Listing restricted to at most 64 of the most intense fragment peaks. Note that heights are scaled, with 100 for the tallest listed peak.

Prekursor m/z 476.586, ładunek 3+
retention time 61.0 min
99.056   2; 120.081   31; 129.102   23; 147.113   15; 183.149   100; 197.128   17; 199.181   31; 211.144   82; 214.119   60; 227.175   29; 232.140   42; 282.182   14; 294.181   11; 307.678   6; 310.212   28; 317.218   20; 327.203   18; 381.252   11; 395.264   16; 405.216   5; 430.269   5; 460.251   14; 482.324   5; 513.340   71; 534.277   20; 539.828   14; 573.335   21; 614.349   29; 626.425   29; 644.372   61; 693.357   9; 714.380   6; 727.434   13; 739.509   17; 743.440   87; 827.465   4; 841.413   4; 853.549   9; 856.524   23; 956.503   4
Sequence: ETLQELYKEFK - probable
Calculated monoisotopic mass: 1426.7344 Da; Intensity explained: 11%; Backbone bonds with an ion: 4 of 10; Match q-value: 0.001
Ions assigned: 147.113 = y1 +K | 294.181 = y2 +F | 827.465 = y6 | 956.503 = y7 +E | 129.102 = y1-18 | 405.216 = y3-18 | 534.277 = y8-17^2 | 120.081 = immonium F
Likely also present: VNIIPVIGK/2 at m/z 476.81, with 214.119 = b2 | 317.218 = y3 | 327.203 = b3 | 513.340 = y5 | 626.425 = y6 | 739.509 = y7 | 853.549 = y8

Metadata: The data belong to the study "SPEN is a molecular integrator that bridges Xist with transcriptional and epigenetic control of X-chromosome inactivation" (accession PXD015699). The origin of the sample is Mus musculus. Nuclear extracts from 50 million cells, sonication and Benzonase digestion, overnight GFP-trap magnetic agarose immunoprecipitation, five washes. Conditions of this sample: material: nuclear extract; extract: GFP-trap immunoprecipitate. Proteins were proteolysed with trypsin. Spectra were acquired by HCD fragmentation; the instrument was Q Exactive HF-X.